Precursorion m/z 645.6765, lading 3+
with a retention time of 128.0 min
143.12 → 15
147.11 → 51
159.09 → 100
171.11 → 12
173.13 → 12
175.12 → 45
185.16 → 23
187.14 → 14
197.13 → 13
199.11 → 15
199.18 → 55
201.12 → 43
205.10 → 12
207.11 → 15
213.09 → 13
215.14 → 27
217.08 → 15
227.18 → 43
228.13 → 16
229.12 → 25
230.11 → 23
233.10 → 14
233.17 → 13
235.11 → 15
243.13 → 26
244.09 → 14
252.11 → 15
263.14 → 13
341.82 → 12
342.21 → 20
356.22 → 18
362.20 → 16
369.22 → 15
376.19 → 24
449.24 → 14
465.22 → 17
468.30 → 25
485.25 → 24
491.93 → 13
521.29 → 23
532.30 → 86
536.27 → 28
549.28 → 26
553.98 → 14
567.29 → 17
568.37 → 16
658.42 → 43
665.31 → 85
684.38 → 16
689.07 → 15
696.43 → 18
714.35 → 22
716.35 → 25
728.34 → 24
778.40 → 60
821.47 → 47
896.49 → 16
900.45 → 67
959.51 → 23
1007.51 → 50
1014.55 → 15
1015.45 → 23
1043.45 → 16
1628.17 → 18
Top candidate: ILELVQTMTQIESSSQK
Confidence in the match: 0.99
Modifications: none; Elemental formula: C82H143N21O30S; Explained intensity: 28%; Backbone bonds with an ion: 11 of 16; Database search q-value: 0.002; Measured neutral mass: 1934.008 Da
Peak assignments:
y1 147.11
a2 199.18
b2 227.18
int ELV 342.21
b3 356.22
y3 362.20
y4 449.24
y5 536.27
b5 568.37
y6 665.31
b6 696.43
y7 778.40
y9 1007.51
Probable second peptide in the scan: NHTTIFSEWYALDLVK (3+), giving b2 252.11, b5 567.29, y6 658.42, b6 714.35, y7 821.47

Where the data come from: Recorded for this sample: organism: Bdellovibrio bacteriovorus; material: cells; extract: whole cell extract; method: Q Exactive, HCD, 120 min gradient. Proteins were digested with trypsin. How were the ions fragmented? By HCD.